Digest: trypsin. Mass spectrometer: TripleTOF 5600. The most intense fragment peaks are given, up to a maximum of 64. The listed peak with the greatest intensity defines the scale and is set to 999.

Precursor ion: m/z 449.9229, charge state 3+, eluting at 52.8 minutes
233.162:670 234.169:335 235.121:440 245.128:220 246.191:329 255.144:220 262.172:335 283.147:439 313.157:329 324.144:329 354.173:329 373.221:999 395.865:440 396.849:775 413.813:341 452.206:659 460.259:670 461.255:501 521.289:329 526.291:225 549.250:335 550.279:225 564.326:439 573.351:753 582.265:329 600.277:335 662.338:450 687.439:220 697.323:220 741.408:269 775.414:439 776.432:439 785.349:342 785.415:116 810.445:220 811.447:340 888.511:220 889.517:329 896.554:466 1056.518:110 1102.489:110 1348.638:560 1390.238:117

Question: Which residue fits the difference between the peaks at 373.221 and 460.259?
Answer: The step is 87.038; serine (S) has residue mass 87.032 and matches it.

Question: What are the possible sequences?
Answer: GAWHPIIISPTR - 0.99

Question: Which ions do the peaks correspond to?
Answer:
ion	m/z
y(3)	373.22
b(4)	452.21
y(4)	460.26
b(5)	549.25
b(6)	662.34
b(7)	775.41
b(8)	888.51
y(8)	896.55

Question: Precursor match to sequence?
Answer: From the calculated m/z, 449.9226, an error of +0.7 ppm follows.